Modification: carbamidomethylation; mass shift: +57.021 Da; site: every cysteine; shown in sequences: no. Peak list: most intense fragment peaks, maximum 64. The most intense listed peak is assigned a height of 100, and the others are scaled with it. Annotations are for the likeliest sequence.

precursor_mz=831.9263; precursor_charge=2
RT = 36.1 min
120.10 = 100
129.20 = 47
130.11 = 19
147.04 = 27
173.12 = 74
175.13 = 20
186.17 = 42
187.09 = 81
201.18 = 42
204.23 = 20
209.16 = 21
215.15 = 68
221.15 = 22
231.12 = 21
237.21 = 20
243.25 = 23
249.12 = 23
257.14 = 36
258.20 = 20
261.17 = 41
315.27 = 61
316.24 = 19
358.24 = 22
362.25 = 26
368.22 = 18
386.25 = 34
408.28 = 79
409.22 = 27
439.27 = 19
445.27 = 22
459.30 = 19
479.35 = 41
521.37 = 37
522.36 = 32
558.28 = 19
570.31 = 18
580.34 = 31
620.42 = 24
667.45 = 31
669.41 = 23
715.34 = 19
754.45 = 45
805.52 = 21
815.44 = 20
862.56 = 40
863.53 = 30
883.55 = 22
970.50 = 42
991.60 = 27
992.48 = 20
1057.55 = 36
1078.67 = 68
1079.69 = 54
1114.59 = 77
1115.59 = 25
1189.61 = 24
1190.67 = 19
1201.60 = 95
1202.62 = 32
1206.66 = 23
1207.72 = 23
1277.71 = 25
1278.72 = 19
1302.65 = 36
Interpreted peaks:
  147.04 y1
  204.23 y2
  261.17 y3
  408.28 y4
  521.37 y5
  620.42 y6
  805.52 y8
  862.56 y9
  991.60 y10
  1078.67 y11
  1206.66 y12
  1277.71 y13
  201.18 b2
  315.27 b3
  386.25 b4
  129.20 y1-H2O
  186.17 y2-H2O
  243.25 y3-H2O
  1189.61 y12-NH3
  368.22 b4-H2O
  439.27 b5-H2O
  173.12 a2
  358.24 a4
  120.10 immonium F
  409.22 y4 13C
  992.48 y10 13C
  1079.69 y11 13C
  1190.67 y12-NH3 13C
  1278.72 y13 13C
Peptide call: TVNAAQSEGGQVIFGGK (prob. 99%)
Modifications: none
Theoretical neutral mass: 1661.8373 Da
Precursor mass error: +0.5 ppm
Protein match: aldehyde dehydrogenase (NAD(+)) (A0A913X1H5)
Position in protein: 384-400
Precursor neutral mass: 1661.838 Da
Order taken from the database: T1-V2, G10-Q11

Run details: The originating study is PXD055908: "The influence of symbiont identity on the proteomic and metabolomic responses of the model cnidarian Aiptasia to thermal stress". The sample originates from Exaiptasia diaphana. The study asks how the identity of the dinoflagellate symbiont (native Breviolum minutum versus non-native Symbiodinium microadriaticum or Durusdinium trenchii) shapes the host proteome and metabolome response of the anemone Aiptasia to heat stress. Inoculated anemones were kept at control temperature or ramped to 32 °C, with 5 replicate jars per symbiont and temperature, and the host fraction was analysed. Sample details: material: host tissue fraction (symbionts removed). Proteins were proteolysed with trypsin. Instrument = Orbitrap Fusion Lumos; fragmentation = HCD. Fragment m/z values are accurate only to about 0.5.